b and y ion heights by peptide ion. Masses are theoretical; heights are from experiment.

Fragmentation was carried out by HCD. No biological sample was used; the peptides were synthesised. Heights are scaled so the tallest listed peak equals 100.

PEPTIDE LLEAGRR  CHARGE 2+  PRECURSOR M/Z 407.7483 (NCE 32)
(175.119, 100)(y1+)  (227.175, 65)(b2+)
(230.143, 72)(y4++)  (294.664, 36)(y5++)
(331.220, 2)(y2+)  (351.206, 100)(y6++)
(356.218, 3)(b3+)  (388.242, 15)(y3+)
(459.279, 40)(y4+)  (588.321, 84)(y5+)
(640.378, 16)(b6+)  (701.405, 30)(y6+)

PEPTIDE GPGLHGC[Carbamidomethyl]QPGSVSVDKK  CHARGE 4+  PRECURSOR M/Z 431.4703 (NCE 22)
(138.108, 9)(y2++)  (147.113, 1)(y1+)
(155.081, 10)(b2+)  (231.627, 2)(b5++)
(245.155, 2)(y4++)  (275.208, 10)(y2+)
(288.671, 15)(y5++)  (306.175, 7)(y9+++)
(338.205, 6)(y6++)  (340.153, 1)(b7++)
(381.721, 2)(y7++)  (390.235, 6)(y3+)
(404.182, 21)(b8++)  (410.232, 3)(y8++)
(421.212, 1)(y12+++)  (452.708, 1)(b9++)
(458.759, 49)(y9++)  (462.246, 3)(b5+)
(466.898, 9)(y13+++)  (481.219, 7)(b10++)
(489.303, 10)(y4+)  (522.788, 3)(y10++)
(523.600, 100)(y15+++)  (524.735, 26)(b11++)
(555.951, 5)(y16+++)  (574.269, 5)(b12++)
(576.335, 43)(y5+)  (617.785, 3)(b13++)
(631.314, 6)(y12++)  (675.404, 6)(y6+)
(699.843, 1)(y13++)  (724.833, 6)(b15++)
(762.436, 6)(y7+)  (807.357, 10)(b8+)
(819.457, 3)(y8+)

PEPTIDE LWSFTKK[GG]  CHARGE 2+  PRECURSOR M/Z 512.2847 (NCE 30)
(261.156, 7)(y1+)  (300.171, 27)(b2+)
(387.203, 2)(b3+)  (389.251, 15)(y2+)
(455.743, 4)(y6++)  (490.298, 18)(y3+)
(637.367, 14)(y4+)  (724.399, 100)(y5+)
(763.414, 1)(b6+)  (910.478, 12)(y6+)

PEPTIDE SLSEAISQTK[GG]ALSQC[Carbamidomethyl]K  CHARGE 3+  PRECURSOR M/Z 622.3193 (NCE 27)
(147.113, 6)(y1+)  (201.123, 52)(b2+)
(288.155, 8)(b3+)  (307.143, 15)(y2+)
(417.198, 6)(b4+)  (435.202, 6)(y3+)
(474.750, 7)(y7++)  (488.235, 9)(b5+)
(522.234, 42)(y4+)  (525.274, 8)(y8++)
(580.301, 3)(b10++)  (589.303, 4)(y9++)
(601.319, 5)(b6+)  (632.819, 36)(y10++)
(635.318, 24)(y5+)  (688.351, 6)(b7+)
(689.361, 23)(y11++)  (706.355, 36)(y6+)
(715.878, 2)(b13++)  (724.880, 33)(y12++)
(789.401, 13)(y13++)  (832.917, 100)(y14++)
(948.493, 17)(y7+)  (1049.541, 19)(y8+)
(1177.599, 7)(y9+)  (1230.632, 3)(b11+)
(1264.631, 26)(y10+)

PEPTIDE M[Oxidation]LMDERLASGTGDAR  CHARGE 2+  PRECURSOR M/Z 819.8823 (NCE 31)
(175.119, 7)(y1+)  (246.156, 100)(y2+)
(261.127, 3)(b2+)  (392.167, 2)(b3+)
(418.204, 1)(y4+)  (502.268, 8)(y10++)
(566.789, 63)(y11++)  (576.274, 2)(y6+)
(624.302, 2)(y12++)  (663.306, 4)(y7+)
(689.823, 2)(y13++)  (734.343, 4)(y8+)
(746.365, 2)(y14++)  (847.427, 6)(y9+)
(1393.609, 24)(b13+)  (1464.646, 1)(b14+)

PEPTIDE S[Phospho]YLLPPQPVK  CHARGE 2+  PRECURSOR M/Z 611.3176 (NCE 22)
(147.113, 2)(y1+)  (331.069, 6)(b2+)
(343.234, 4)(y3+)  (444.153, 58)(b3+)
(557.237, 11)(b4+)  (568.345, 2)(y5+)
(665.398, 100)(y6+)  (778.482, 28)(y7+)
(891.566, 4)(y8+)

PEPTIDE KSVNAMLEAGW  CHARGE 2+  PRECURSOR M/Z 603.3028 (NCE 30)
(205.097, 100)(y1+)  (216.134, 1)(b2+)
(262.119, 97)(y2+)  (315.203, 3)(b3+)
(316.165, 1)(b6++)  (333.156, 15)(y3+)
(372.707, 3)(b7++)  (429.246, 3)(b4+)
(437.229, 4)(b8++)  (462.198, 4)(y4+)
(500.283, 8)(b5+)  (575.282, 5)(y5+)
(631.323, 22)(b6+)  (744.407, 22)(b7+)
(873.450, 34)(b8+)  (944.487, 28)(b9+)
(1001.508, 32)(b10+)

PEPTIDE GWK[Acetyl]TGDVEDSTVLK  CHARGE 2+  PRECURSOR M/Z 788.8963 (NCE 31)
(147.113, 9)(y1+)  (244.108, 40)(b2+)
(260.197, 14)(y2+)  (359.265, 7)(y3+)
(414.214, 51)(b3+)  (460.313, 8)(y4+)
(515.261, 9)(b4+)  (547.345, 20)(y5+)
(662.372, 14)(y6+)  (667.346, 11)(y12++)
(791.415, 20)(y7+)  (890.483, 23)(y8+)
(1005.510, 13)(y9+)  (1062.531, 70)(y10+)
(1163.579, 100)(y11+)  (1333.685, 18)(y12+)

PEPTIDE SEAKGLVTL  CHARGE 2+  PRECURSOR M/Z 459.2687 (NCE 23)
(132.102, 50)(y1+)  (217.082, 30)(b2+)
(233.150, 91)(y2+)  (288.119, 4)(b3+)
(332.218, 3)(y3+)  (343.198, 4)(b7++)
(393.721, 23)(b8++)  (416.214, 3)(b4+)
(473.235, 2)(b5+)  (586.320, 18)(b6+)
(630.419, 5)(y6+)  (685.388, 100)(b7+)
(701.456, 44)(y7+)  (786.436, 60)(b8+)
(830.498, 2)(y8+)

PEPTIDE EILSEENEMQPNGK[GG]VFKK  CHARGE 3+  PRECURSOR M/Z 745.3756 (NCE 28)
(147.113, 6)(y1+)  (243.134, 35)(b2+)
(275.208, 6)(y2+)  (356.218, 3)(b3+)
(422.276, 6)(y3+)  (443.250, 2)(b4+)
(467.777, 2)(y7++)  (516.303, 22)(y8++)
(521.345, 5)(y4+)  (580.333, 3)(y9++)
(645.853, 9)(y10++)  (701.335, 3)(b6+)
(710.374, 7)(y11++)  (767.396, 23)(y12++)
(820.504, 5)(y6+)  (831.917, 34)(y13++)
(896.438, 34)(y14++)  (934.547, 4)(y7+)
(939.954, 100)(y15++)  (944.421, 3)(b8+)
(996.496, 76)(y16++)  (1031.600, 68)(y8+)
(1159.658, 9)(y9+)  (1290.699, 7)(y10+)
(1419.741, 2)(y11+)  (1533.784, 2)(y12+)

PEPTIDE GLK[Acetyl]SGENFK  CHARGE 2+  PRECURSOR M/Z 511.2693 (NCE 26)
(147.113, 4)(y1+)  (171.113, 16)(b2+)
(294.181, 4)(y2+)  (341.218, 35)(b3+)
(408.224, 5)(y3+)  (426.217, 73)(y7++)
(428.250, 4)(b4+)  (482.759, 7)(y8++)
(537.267, 2)(y4+)  (594.288, 25)(y5+)
(681.320, 100)(y6+)  (851.426, 48)(y7+)

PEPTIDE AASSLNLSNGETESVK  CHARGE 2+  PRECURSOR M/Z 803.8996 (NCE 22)
(143.081, 5)(b2+)  (147.113, 12)(y1+)
(230.114, 6)(b3+)  (246.181, 5)(y2+)
(317.146, 7)(b4+)  (333.213, 17)(y3+)
(430.230, 22)(b5+)  (462.256, 7)(y4+)
(544.273, 15)(b6+)  (563.304, 13)(y5+)
(589.288, 3)(y11++)  (645.830, 5)(y12++)
(657.357, 33)(b7+)  (689.346, 9)(y13++)
(692.346, 4)(y6+)  (732.862, 27)(y14++)
(744.389, 7)(b8+)  (749.368, 21)(y7+)
(768.381, 3)(y15++)  (858.432, 4)(b9+)
(863.411, 28)(y8+)  (915.453, 2)(b10+)
(950.443, 100)(y9+)  (1044.496, 4)(b11+)
(1063.527, 31)(y10+)  (1145.543, 1)(b12+)
(1177.570, 55)(y11+)  (1274.586, 3)(b13+)
(1290.654, 9)(y12+)  (1361.618, 2)(b14+)
(1377.686, 4)(y13+)  (1460.686, 2)(b15+)
(1464.718, 2)(y14+)

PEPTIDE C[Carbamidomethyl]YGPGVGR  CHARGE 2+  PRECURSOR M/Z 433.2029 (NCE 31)
(175.119, 5)(y1+)  (232.140, 7)(y2+)
(243.145, 10)(y5++)  (271.656, 1)(y6++)
(324.101, 7)(b2+)  (331.209, 2)(y3+)
(381.123, 10)(b3+)  (388.230, 11)(y4+)
(485.283, 33)(y5+)  (542.305, 100)(y6+)
(705.368, 16)(y7+)